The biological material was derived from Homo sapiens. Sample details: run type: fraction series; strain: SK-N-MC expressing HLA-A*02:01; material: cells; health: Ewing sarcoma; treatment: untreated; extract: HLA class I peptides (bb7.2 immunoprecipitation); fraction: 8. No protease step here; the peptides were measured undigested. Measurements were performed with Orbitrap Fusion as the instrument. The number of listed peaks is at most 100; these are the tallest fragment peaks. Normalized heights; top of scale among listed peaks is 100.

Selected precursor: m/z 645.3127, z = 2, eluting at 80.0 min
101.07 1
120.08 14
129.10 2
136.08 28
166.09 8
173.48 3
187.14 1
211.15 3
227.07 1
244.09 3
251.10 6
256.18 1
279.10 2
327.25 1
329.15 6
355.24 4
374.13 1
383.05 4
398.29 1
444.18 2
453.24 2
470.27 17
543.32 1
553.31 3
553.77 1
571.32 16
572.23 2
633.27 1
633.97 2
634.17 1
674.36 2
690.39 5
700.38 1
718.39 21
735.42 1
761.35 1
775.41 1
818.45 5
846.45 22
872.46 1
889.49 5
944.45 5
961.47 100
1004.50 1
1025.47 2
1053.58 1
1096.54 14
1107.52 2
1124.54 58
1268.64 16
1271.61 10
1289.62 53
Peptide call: RVVDTFQDYF (0.99)
PTMs: none | Calculated monoisotopic mass: 1288.6088 Da | Precursor mass error: +1.6 ppm | Backbone bonds with an ion: 8 of 9 | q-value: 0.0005 | Precursor neutral mass: 1288.611 Da | Order not fixed by the main ion series: R1-V2
Annotated peaks: 101.07: immonium Q; 120.08: immonium F; 136.08: immonium Y; 166.09: y1; 244.09: internal QD; 251.10: internal DY-CO; 256.18: b2; 279.10: internal DY; 327.25: a3; 329.15: y2; 355.24: b3; 444.18: y3; 453.24: b4-NH3; 470.27: b4; 543.32: a5; 553.31: b5-H2O; 553.77: b9-H2O^2+; 571.32: b5; 572.23: y4; 690.39: a6; 700.38: b6-H2O; 718.39: b6; 818.45: a7; 846.45: b7; 944.45: b8-NH3; 961.47: b8; 1096.54: a9; 1107.52: b9-NH3; 1124.54: b9; 1289.62: precursor